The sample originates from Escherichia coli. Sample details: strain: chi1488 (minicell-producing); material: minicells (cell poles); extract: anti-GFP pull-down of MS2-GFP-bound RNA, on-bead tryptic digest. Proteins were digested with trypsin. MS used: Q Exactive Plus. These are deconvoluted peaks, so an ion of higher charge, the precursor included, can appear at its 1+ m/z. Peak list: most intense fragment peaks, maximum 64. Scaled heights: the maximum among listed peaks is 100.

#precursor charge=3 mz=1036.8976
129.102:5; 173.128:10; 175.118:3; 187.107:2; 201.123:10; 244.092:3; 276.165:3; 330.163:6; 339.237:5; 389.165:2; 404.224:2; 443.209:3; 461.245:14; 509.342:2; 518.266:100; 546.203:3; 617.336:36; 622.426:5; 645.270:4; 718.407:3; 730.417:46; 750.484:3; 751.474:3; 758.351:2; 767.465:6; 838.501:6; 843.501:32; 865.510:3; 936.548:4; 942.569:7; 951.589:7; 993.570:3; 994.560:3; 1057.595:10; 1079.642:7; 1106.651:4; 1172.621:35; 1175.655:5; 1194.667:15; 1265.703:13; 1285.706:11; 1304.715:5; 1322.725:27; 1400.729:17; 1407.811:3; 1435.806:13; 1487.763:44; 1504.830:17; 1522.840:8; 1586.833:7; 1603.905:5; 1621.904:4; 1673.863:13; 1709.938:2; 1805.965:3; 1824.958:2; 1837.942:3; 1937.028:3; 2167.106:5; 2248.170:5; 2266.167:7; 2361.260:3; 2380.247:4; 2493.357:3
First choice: SIEPLKVALQDAGLSVSDIDDVILVGGQTR
P(correct): 99%
PTMs: none; Theoretical neutral mass: 3107.6714 Da; Matched intensity: 91%; Cleavages seen: 25 of 29; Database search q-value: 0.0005; Observed mass: 3107.671 Da
Ions assigned:
* 173.128 = a2+
* 175.118 = y1+
* 187.107 = internal SV
* 201.123 = b2+
* 244.092 = internal QD
* 276.165 = y2+
* 330.163 = b3+
* 339.237 = internal PLK
* 389.165 = internal SVSD
* 404.224 = y3+
* 443.209 = internal IDDV
* 461.245 = y4+
* 509.342 = internal PLKVA
* 518.266 = y5+
* 617.336 = y6+
* 622.426 = internal PLKVAL
* 718.407 = b14++
* 730.417 = y7+
* 767.465 = b7+
* 838.501 = b8+
* 843.501 = y8+
* 942.569 = y9+
* 951.589 = b9+
* 1057.595 = y10+
* 1079.642 = b10+
* 1172.621 = y11+
* 1194.667 = b11+
* 1265.703 = b12+
* 1285.706 = y12+
* 1304.715 = b13-H2O+
* 1322.725 = b13+
* 1400.729 = y13+
* 1407.811 = a14+
* 1435.806 = b14+
* 1487.763 = y14+
* 1504.830 = b15-H2O+
* 1522.840 = b15+
* 1586.833 = y15+
* 1603.905 = b16-H2O+
* 1621.904 = b16+
* 1673.863 = y16+
* 1805.965 = b18-H2O+
* 2167.106 = b21+
* 2248.170 = b22-H2O+
* 2266.167 = b22+
* 2361.260 = b23-H2O+